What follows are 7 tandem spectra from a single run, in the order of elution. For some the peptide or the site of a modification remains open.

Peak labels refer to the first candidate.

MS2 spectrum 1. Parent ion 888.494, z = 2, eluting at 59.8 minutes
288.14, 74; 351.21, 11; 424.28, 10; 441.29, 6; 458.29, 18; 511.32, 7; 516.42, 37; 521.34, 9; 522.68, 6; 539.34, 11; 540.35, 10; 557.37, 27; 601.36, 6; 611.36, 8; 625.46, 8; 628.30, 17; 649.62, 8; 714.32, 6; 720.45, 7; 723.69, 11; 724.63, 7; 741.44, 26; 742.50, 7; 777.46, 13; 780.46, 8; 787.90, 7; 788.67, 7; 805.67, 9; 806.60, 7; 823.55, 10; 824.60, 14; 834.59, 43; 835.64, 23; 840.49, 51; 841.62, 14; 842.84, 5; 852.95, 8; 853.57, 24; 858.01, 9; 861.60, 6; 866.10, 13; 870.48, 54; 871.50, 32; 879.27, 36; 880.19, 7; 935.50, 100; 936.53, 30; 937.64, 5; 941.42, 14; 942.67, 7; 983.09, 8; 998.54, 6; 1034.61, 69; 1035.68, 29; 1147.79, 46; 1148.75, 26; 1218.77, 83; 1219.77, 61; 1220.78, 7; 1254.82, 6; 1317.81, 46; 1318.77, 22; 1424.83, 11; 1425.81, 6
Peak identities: 351.21 (y3 +GFK); 521.34 (y5 +GI); 720.45 (y7 +AQ); 777.46 (y8 +G); 834.59 (y9 +G); 935.50 (y10 +T); 1034.61 (y11 +V); 1147.79 (y12 +L); 1218.77 (y13 +A); 1317.81 (y14 +V); 723.69 (y15^2 +K); 780.46 (y16^2 +N); 458.29 (b4); 557.37 (b5 +V); 628.30 (b6 +A); 741.44 (b7 +L); 840.49 (b8 +V); 998.54 (b10 +TG); 1254.82 (b13 +GAQ); 1424.83 (b15 +GI); 441.29 (b4-NH3); 539.34 (b5-H2O); 611.36 (b6-NH3); 823.55 (b8-NH3); 879.27 (parent-H2O^2); 742.50 (b7 iso1); 835.64 (y9 iso1); 841.62 (b8 iso1); 936.53 (y10 iso1); 1035.68 (y11 iso1); 1148.75 (y12 iso1); 1219.77 (y13 iso1); 1318.77 (y14 iso1); 1425.81 (b15 iso1)
Candidates:
1. TNNKVALVTGGAQGIGFK as its M+1 isotope: confident

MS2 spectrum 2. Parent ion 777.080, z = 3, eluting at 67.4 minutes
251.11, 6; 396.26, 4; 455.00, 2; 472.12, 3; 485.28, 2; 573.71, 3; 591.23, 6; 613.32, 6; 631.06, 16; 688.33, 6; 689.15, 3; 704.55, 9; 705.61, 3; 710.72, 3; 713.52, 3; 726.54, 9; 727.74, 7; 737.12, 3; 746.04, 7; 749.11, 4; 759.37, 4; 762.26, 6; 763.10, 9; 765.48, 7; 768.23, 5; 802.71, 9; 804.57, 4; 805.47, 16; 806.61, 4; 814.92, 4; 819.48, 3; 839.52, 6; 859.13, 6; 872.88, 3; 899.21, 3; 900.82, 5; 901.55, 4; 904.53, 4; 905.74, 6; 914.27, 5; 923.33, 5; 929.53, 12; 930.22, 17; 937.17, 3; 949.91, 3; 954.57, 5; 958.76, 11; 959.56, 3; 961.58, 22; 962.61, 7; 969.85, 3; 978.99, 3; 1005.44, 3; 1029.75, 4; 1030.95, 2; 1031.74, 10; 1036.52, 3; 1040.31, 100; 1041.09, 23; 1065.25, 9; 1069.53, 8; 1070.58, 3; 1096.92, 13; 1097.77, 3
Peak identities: 591.23 (y6); 805.47 (y8 +TL); 904.53 (y9 +V); 961.58 (y10 +G); 631.06 (y12^2 +NK[Carbamidomethyl]); 746.04 (y14^2 +DD); 802.71 (y15^2 +I); 859.13 (y16^2 +I); 958.76 (y18^2 +AQ); 1040.31 (y19^2 +Y); 1096.92 (y20^2 +I); 251.11 (b2 +HI); 485.28 (b4 +YA); 613.32 (b5 +Q); 726.54 (b6 +I); 839.52 (b7 +I); 954.57 (b8 +D); 1069.53 (b9 +D); 713.52 (b12^2 +NK[Carbamidomethyl]G); 763.10 (b13^2 +V); 396.26 (b3-H2O); 704.55 (y7 or b12-H2O^2); 806.61 (y8 iso1); 962.61 (y10 iso1); 1070.58 (b9 iso1)
Candidates:
1. HIYAQIIDDNK[Carbamidomethyl]GVTLAQASSK: likely

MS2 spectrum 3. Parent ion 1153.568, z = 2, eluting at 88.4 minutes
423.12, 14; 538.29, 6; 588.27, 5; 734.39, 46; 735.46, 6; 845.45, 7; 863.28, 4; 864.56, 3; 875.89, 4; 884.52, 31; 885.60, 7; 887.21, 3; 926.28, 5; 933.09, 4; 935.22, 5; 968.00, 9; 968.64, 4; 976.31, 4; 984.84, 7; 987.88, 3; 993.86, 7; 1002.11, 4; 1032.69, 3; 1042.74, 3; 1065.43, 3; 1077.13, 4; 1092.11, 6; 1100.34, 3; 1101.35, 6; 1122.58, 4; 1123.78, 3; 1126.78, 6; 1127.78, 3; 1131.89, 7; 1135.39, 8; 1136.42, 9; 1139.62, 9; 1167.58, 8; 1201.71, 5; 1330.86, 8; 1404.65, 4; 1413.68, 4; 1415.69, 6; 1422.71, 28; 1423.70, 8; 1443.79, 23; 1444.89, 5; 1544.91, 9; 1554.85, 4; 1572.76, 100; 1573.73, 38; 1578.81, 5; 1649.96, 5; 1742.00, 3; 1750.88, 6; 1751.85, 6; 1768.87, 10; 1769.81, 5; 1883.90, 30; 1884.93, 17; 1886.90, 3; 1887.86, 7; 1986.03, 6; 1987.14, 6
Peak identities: 423.12 (y3 +FEK); 734.39 (y6 +PVD); 1139.62 (y9 +YLE); 1422.71 (y12 +PGE); 1578.81 (y13 +R); 1649.96 (y14 +A); 968.00 (y17^2 +ALT); 1032.69 (y18^2 +E); 884.52 (b8); 1167.58 (b11 +PGE); 1330.86 (b12 +Y); 1443.79 (b13 +L); 1572.76 (b14 +E); 1768.87 (b16 +PV); 1883.90 (b17 +D); 845.45 (y7-H2O); 1122.58 (y9-NH3); 1404.65 (y12-H2O); 1554.85 (b14-H2O); 1415.69 (a13); 735.46 (y6 iso1); 885.60 (b8 iso1); 1123.78 (y9-NH3 iso1); 1423.70 (y12 iso1); 1444.89 (b13 iso1); 1573.73 (b14 iso1); 1769.81 (b16 iso1); 1884.93 (b17 iso1)
Candidates:
1. [Carbamidomethyl]-GQEALTARPGEYLEPVDFEK: likely

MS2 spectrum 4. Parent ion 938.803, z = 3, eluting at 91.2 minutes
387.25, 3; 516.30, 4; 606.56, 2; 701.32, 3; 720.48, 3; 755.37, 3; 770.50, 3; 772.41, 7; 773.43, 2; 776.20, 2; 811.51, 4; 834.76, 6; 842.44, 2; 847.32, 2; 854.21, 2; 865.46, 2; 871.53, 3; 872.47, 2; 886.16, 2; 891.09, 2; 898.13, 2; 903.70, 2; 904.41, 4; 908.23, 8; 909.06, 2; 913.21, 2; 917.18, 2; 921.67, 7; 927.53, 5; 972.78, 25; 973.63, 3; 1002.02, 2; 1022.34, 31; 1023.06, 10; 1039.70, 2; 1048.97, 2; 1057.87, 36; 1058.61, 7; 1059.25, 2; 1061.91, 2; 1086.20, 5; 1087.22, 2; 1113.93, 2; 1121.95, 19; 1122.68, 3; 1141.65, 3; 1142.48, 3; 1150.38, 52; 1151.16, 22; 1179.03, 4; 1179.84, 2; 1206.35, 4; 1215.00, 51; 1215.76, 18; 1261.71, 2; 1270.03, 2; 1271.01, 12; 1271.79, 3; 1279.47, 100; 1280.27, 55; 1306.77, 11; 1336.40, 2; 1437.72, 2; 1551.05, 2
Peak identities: 1039.70 (y10); 606.56 (y12^2 +GD); 720.48 (y14^2 +VE); 834.76 (y16^2 +EV); 908.23 (y17^2 +F); 972.78 (y18^2 +E); 1022.34 (y19^2 +V); 1057.87 (y20^2 +A); 1121.95 (y21^2 +Q); 1150.38 (y22^2 +G); 1215.00 (y23^2 +E); 1279.47 (y24^2 +E); 387.25 (b3 +[Carbamidomethyl]-SLE); 516.30 (b4 +E); 701.32 (b6 +GQ); 772.41 (b7 +A); 871.53 (b8 +V); 865.46 (y9-H2O); 1271.01 (y24-NH3^2); 755.37 (b7-NH3); 773.43 (b7 iso1); 872.47 (b8 iso1)
Candidates:
1. [Carbamidomethyl]-SLEEGQAVEFEVVEGDRGPQAANVVK: likely

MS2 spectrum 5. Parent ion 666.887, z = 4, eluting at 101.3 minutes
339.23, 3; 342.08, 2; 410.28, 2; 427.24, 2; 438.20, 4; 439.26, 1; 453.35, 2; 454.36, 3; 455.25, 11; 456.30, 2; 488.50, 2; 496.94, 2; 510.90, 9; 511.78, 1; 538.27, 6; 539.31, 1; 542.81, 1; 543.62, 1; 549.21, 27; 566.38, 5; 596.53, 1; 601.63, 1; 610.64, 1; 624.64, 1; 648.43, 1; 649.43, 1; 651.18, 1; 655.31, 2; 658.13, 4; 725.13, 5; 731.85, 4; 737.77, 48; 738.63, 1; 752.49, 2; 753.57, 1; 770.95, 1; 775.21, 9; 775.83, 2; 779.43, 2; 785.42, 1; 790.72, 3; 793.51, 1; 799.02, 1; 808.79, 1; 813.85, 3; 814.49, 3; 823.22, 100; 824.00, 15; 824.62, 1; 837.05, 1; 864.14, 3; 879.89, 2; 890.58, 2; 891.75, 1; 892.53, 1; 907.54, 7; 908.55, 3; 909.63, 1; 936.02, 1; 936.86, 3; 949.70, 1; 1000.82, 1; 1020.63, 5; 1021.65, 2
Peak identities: 725.13 (y13^2); 823.22 (y15^2 +PV); 549.21 (y15^3); 936.86 (y17^2 +NI); 342.08 (b4); 455.25 (b5 +L); 907.54 (b9); 1020.63 (b10 +I); 438.20 (b5-NH3); 890.58 (b9-NH3); 510.90 (b10^2 or y14-H2O^3); 737.77 (b15^2 or y20^3); 439.26 (b5-NH3 iso1); 456.30 (b5 iso1); 891.75 (b9-NH3 iso1); 908.55 (b9 iso1); 1021.65 (b10 iso1)
Candidates:
1. VGNALPLQNIPVGTVVH[Carbamidomethyl]NIELKPGK: unlikely
2. VGNALPLQNIPVGTVVHNIELK[Carbamidomethyl]PGK: unlikely
3. VGNALPLQNIPVGTVVHNIE[Carbamidomethyl]LKPGK: unlikely

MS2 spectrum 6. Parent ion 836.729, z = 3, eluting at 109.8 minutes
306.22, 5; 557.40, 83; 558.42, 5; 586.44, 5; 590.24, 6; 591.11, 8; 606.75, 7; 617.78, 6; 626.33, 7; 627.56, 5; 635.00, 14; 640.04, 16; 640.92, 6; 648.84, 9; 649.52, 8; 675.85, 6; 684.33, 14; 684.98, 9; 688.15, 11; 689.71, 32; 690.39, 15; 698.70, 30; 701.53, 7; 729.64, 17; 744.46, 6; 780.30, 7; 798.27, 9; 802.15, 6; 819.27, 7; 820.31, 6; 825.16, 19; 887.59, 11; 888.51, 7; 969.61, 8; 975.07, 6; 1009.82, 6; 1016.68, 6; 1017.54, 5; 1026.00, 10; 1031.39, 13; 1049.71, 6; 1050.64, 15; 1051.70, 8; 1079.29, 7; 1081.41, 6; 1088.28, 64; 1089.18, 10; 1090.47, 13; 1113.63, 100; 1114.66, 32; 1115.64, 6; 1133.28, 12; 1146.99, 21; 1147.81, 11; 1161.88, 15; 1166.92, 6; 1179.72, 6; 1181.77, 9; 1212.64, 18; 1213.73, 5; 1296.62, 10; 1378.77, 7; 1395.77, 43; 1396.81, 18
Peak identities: 586.44 (y5); 701.53 (y6 +D); 887.59 (y7 +W); 1016.68 (y8 +E); 1113.63 (y9 +P); 557.40 (y9^2); 1212.64 (y10 +V); 606.75 (y10^2); 1031.39 (y16^2); 688.15 (y16^3); 1088.28 (y17^2 +N); 1161.88 (y18^2 +F); 1296.62 (b9); 648.84 (b9^2); 1395.77 (b10 +V); 698.70 (b10^2); 1133.28 (b17^2); 1181.77 (b18^2 +P); 684.33 (y6-NH3); 1079.29 (y17-H2O^2); 640.04 (b9-H2O^2); 1378.77 (b10-NH3); 689.71 (b10-H2O^2); 306.22 (a2); 888.51 (y7 iso1); 1114.66 (y9 iso1); 1213.73 (y10 iso1); 1396.81 (b10 iso1)
Candidates:
1. WFNTNYH[Carbamidomethyl]YIVPEWDNVEPK: likely

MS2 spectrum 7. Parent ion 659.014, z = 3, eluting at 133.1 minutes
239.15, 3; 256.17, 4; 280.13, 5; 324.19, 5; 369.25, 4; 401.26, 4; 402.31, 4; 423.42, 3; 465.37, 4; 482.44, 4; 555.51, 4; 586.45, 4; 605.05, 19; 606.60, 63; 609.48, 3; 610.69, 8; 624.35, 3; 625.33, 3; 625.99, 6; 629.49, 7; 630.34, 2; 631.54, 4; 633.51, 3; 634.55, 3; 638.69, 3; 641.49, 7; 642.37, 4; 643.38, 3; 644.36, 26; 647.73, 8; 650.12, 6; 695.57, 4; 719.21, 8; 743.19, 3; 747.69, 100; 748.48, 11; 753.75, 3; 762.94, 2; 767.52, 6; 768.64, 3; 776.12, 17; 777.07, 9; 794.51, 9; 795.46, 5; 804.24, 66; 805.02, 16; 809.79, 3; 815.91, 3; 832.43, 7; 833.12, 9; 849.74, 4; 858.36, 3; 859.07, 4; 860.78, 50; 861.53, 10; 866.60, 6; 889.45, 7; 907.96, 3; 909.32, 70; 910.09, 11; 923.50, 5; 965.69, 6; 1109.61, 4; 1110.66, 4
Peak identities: 586.45 (y4); 794.51 (y6 +HA); 923.50 (y7 +E); 1109.61 (y8 +W); 555.51 (y8^2); 605.05 (y9^2 +V); 719.21 (y11^2 +LD); 747.69 (y12^2 +G); 804.24 (y13^2 +L); 860.78 (y14^2 +I); 909.32 (y15^2 +P); 606.60 (y15^3); 256.17 (b2 +[Carbamidomethyl]-TP); 369.25 (b3 +I); 482.44 (b4 +L); 767.52 (b7 +GLD); 866.60 (b8 +V); 695.57 (b12^2); 768.64 (b7 iso1); 795.46 (y6 iso1)
Candidates:
1. [Carbamidomethyl]-TPILGLDVWEHAYYLK: likely

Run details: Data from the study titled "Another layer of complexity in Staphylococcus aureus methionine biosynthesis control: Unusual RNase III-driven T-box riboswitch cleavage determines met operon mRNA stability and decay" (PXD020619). Organism of origin: Staphylococcus aureus subsp. aureus str. Newman. The proteins underwent trypsin digestion. Peptide fragmentation: CID. Fragment masses are of low resolution, good to about 0.5 m/z.